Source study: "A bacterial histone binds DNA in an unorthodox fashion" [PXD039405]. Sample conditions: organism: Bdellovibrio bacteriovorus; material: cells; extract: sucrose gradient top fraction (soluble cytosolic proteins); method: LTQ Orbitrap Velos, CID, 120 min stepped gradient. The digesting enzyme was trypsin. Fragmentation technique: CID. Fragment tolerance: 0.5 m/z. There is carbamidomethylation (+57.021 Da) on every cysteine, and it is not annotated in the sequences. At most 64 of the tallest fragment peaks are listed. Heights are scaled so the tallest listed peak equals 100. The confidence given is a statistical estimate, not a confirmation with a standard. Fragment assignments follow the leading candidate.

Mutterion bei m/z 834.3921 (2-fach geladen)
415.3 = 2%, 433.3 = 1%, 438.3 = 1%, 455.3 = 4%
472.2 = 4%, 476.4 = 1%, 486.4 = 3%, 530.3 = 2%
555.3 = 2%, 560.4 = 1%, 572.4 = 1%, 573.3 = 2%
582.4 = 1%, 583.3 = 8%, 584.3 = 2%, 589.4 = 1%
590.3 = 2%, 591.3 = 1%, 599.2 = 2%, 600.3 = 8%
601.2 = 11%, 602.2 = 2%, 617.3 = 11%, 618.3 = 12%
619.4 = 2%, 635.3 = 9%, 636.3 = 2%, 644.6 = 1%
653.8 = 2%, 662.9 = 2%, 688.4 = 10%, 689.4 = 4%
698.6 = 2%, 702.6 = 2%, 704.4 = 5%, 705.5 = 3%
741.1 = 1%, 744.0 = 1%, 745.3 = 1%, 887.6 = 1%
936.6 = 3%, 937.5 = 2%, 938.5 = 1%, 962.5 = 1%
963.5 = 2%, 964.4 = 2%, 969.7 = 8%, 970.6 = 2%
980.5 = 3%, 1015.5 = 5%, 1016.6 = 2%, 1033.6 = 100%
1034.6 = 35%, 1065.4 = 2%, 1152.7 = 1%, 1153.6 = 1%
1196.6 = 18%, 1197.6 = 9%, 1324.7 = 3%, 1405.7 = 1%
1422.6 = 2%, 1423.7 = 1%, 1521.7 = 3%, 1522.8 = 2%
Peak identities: y4 (476.4) | y6 +PD (688.4) | y8 +M[Oxidation]T (936.6) | y9 +P (1033.6) | y10 +Y (1196.6) | y11 +Q (1324.7) | y11 2+ (662.9) | b5 (472.2) | b6 +Y (635.3) | b9 +PM[Oxidation]T (980.5) | b13 (1422.6) | b14 +V (1521.7) | y9-H2O (1015.5) | b5-NH3 (455.3) | b6-H2O (617.3) | b6-NH3 (618.3) | b9-NH3 (963.5) | a7 (704.4) | b6-NH3 13C (619.4) | b6 13C (636.3) | y6 13C (689.4) | b9-NH3 13C (964.4) | y9 13C (1034.6) | y10 13C (1197.6) | b13 13C (1423.7) | b14 13C (1522.8)
Possible sequences:
#1 GTANQYPM[Oxidation]TPDMVVK, near certain, 99%
Modified residues: oxidation on M8 | Calculated mass: 1666.7695 Da | Precursor mass error: +0.1 ppm | Bond coverage: 8 of 14 | Protein's organism: Bdellovibrio bacteriovorus | Residues whose order the peaks leave open: G1-N4, M8-T9, P10-D11, M12-V13